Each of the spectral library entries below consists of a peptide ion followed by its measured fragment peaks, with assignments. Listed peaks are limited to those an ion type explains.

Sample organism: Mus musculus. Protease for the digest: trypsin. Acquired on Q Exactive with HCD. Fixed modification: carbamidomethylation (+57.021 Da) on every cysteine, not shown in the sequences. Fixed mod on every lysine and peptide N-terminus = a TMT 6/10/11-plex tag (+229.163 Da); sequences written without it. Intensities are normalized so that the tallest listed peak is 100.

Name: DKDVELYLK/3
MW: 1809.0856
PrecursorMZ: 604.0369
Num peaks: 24
136.076 12 imm Y
230.171 53 whole tag
345.198 16 b1+
351.732 4 b2++
376.276 42 y1+
409.245 100 b3++
458.779 13 b4++
473.294 5 int KD
489.361 29 y2+
523.301 51 b5++
579.842 23 b6++
652.424 20 y3+
661.371 12 b7++
701.403 2 int KDVE
717.918 2 b8++
733.457 5 y8++
733.958 5 y8++ iso1
765.509 11 y4+
817.484 8 b3+
894.552 5 y5+
916.549 3 b4+
993.620 8 y6+
1045.597 6 b5+
1158.680 2 b6+
Match confidence: almost certain

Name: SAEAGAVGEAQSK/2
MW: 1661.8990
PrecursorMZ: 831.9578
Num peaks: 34
187.071 2 int GE
230.171 100 whole tag
289.208 10 a1+
317.203 36 b1+
360.244 14 a2+
376.276 27 y1+
388.240 25 b2+
463.309 37 y2+
489.288 19 a3+
517.283 60 b3+
560.324 8 a4+
574.341 6 y3-NH3+
588.320 23 b4+
591.368 14 y3+
645.340 34 b5+
662.404 35 y4+
688.384 17 a6+
716.378 50 b6+
787.451 2 a7+
791.448 2 y5+
815.447 23 b7+
822.953 7 precursor-H2O++
848.468 41 y6+
872.466 9 b8+
947.537 18 y7+
973.514 5 a9+
1001.508 13 b9+
1018.576 5 y8+
1072.552 6 b10+
1075.600 11 y9+
1146.635 7 y10+
1200.602 2 b11+
1275.675 5 y11+
1287.639 2 b12+
Match confidence: almost certain

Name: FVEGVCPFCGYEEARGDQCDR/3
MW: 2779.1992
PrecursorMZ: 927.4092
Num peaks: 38
112.087 8 imm R-NH3
120.081 14 imm F
133.043 23 imm C(cam)
136.076 10 imm Y
157.108 3 y1-H2O+
158.092 10 y1-NH3+
175.119 72 y1+
217.134 15 int PF-CO
218.059 4 int CG
230.170 100 whole tag
245.129 6 int PF
286.140 4 int VEG
290.146 4 y2+
349.244 26 a1+
377.239 47 b1+
381.123 4 int CGY
400.194 5 int ARGD
405.159 13 int CPF
448.313 11 a2+
450.177 3 y3+
476.307 23 b2+
489.214 11 y8++
553.735 5 y9++
560.225 11 y4-H2O+
561.206 8 y4-NH3+
577.355 6 a3+
578.236 47 y4+
605.350 27 b3+
662.371 44 b4+
733.445 14 a5+
750.284 12 y6+
761.440 32 b5+
893.475 10 a6+
921.471 26 b6+
930.378 3 y15++
930.877 5 y15++ iso1
960.399 5 y8-NH3+
1088.435 8 y18++
Match confidence: almost certain

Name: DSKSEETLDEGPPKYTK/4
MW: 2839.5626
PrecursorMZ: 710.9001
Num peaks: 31
230.171 100 whole tag
345.198 25 b1+
376.276 34 y1+
395.248 7 b3++
432.229 5 b2+
438.764 9 b4++
477.324 24 y2+
503.285 27 b5++
547.854 12 y5++
567.807 35 b6++
596.380 42 y6++
609.325 14 b7-H2O++
618.331 26 b7++
624.890 52 y7++
640.387 33 y3+
665.868 6 b8-H2O++
674.872 15 b8++
680.408 12 y8-H2O++
689.411 35 y8++
706.397 6 precursor-H2O++++
706.648 10 precursor-NH3++++
706.896 10 precursor-NH3++++ iso1
723.380 6 b9-H2O++
732.385 78 b9++
746.925 12 y9++
796.907 14 b10++
825.416 19 b11++
832.798 9 y16+++
853.991 7 y11++
1094.699 10 y5+
1463.772 9 b9+
Match confidence: almost certain

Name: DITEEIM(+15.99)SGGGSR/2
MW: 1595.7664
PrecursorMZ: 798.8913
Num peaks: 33
112.087 5 imm R-NH3
158.093 14 y1-NH3+
175.119 29 y1+
230.170 51 whole tag
245.124 10 y2-NH3+
302.146 3 y3-NH3+
345.197 77 b1+
359.167 3 y4-NH3+
376.193 2 y4+
416.189 5 y5-NH3+
430.288 15 a2+
433.215 10 y5+
458.281 20 b2+
520.247 11 y6+
559.328 12 b3+
603.285 10 y7-CH4SO+
660.376 4 a4+
688.373 19 b4+
716.369 13 y8-CH4SO+
766.891 79 precursor-CH4SO++
767.392 100 precursor-CH4SO++ iso1
789.418 7 a5+
789.882 2 precursor-H2O++
817.415 34 b5+
845.409 7 y9-CH4SO+
902.503 13 a6+
930.500 14 b6+
974.455 2 y10-CH4SO+
1013.533 6 b7-CH4SO+
1075.500 9 y11-CH4SO+
1076.506 10 y11-CH4SO+ iso1
1188.588 13 y12-CH4SO+
1189.587 13 y12-CH4SO+ iso1
Match confidence: almost certain